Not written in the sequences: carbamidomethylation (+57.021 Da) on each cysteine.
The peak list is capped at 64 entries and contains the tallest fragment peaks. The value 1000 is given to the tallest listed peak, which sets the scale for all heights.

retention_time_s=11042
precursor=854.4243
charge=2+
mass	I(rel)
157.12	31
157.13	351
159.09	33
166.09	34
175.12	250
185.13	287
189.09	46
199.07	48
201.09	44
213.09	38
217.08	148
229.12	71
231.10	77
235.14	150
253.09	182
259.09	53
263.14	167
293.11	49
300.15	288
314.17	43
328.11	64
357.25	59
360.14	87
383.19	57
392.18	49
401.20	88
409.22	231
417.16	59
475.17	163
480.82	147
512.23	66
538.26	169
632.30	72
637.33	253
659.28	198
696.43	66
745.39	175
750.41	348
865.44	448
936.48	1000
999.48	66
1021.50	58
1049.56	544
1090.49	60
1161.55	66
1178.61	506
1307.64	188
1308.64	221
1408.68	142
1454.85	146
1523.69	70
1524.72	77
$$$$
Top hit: ALDTEEIADIVEAYR, probability 99%
Mods: none | Intensity explained: 77% | Source protein: Xenobiotic reductase (xenB, Q9HW45) | Protein's organism: Pseudomonas aeruginosa | Measured neutral mass: 1706.834 Da | Residues the ladder does not order: A1-L2, A13-Y14
Fragment annotation: a2 at 157.13, y1 at 175.12, b2 at 185.13, internal-DT-CO at 189.09, internal-DT-H2O at 199.07, internal-EA at 201.09, internal-TE-H2O at 213.09, internal-DT at 217.08, internal-LD at 229.12, internal-TE at 231.10, internal-EE at 259.09, b3 at 300.15, internal-TEE at 360.14, b4-H2O at 383.19, b4 at 401.20, y3 at 409.22, internal-DTEE at 475.17, b5-H2O at 512.23, y4 at 538.26, y5 at 637.33, b6 at 659.28, y6 at 750.41, y7 at 865.44, y8 at 936.48, y9 at 1049.56, y10 at 1178.61, y11 at 1307.64, y11+i at 1308.64, y12 at 1408.68

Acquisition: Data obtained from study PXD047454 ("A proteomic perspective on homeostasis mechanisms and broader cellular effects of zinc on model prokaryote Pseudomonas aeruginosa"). The sample was prepared from Pseudomonas aeruginosa PAO1. Sample details: material: cells; medium: M9 minimal medium; time: 16 h (mid-log phase). The proteins had been digested by trypsin. Which instrument? Q Exactive.